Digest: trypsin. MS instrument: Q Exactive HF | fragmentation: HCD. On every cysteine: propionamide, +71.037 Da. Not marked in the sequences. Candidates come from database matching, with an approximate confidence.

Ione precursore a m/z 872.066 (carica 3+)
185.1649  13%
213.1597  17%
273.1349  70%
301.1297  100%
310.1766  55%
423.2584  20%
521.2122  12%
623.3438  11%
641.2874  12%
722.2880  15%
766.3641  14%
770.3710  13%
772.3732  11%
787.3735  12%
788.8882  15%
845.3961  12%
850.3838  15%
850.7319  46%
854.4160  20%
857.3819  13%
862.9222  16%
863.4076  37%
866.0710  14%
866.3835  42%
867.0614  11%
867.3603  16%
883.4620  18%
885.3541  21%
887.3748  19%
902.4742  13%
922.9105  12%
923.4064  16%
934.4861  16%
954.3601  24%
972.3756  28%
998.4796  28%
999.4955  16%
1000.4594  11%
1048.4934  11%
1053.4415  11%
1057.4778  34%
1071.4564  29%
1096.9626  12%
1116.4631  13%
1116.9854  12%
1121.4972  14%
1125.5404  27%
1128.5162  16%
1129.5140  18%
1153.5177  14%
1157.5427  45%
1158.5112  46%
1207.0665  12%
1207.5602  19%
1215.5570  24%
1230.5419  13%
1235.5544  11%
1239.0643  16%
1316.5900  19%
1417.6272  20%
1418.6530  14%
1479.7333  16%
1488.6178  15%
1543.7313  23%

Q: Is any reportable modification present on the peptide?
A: Reportable modification: yes; oxidation on M17.

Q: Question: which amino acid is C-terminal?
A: Lysine (K).

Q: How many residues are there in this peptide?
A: The peptide is 22 residues long.

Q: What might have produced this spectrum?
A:
1) HYGYNSYSVSNSEKDIM(ox)AEIYK | very strong

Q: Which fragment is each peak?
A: 273.1349 (a2) | 301.1297 (b2) | 310.1766 (y2) | 423.2584 (y3) | 521.2122 (b4) | 623.3438 (y5) | 722.2880 (b6) | 770.3710 (y6) | 772.3732 (y13(2+)) | 850.7319 (p-CH4SO(3+)) | 866.0710 (p-H2O(3+)) | 866.3835 (p-NH3(3+)) | 883.4620 (y7) | 885.3541 (b7) | 922.9105 (b16(2+)) | 923.4064 (b16(2+) iso1) | 934.4861 (y8-CH4SO) | 954.3601 (b8-H2O) | 972.3756 (b8) | 998.4796 (y8) | 1053.4415 (b9-H2O) | 1071.4564 (b9) | 1125.5404 (y20-CH4SO(2+)) | 1157.5427 (y20(2+)) | 1207.0665 (y21-CH4SO(2+)) | 1207.5602 (y21-CH4SO(2+) iso1) | 1230.5419 (y21-NH3(2+)) | 1239.0643 (y21(2+)) | 1479.7333 (y13-CH4SO) | 1488.6178 (b13) | 1543.7313 (y13)

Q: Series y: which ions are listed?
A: y2, y3, y5, y6, y7, y8, y13, y20 and y21.

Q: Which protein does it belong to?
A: Cathepsin B (CTSB, P07858), residues 224 to 245.

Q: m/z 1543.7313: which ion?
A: m/z 1543.7313, ion y13, the last 13 residues (SNSEKDIMAEIYK), charge 1+.

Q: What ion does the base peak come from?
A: m/z 301.1297 corresponds to b2, i.e. the first 2 residues (HY), charge 1+.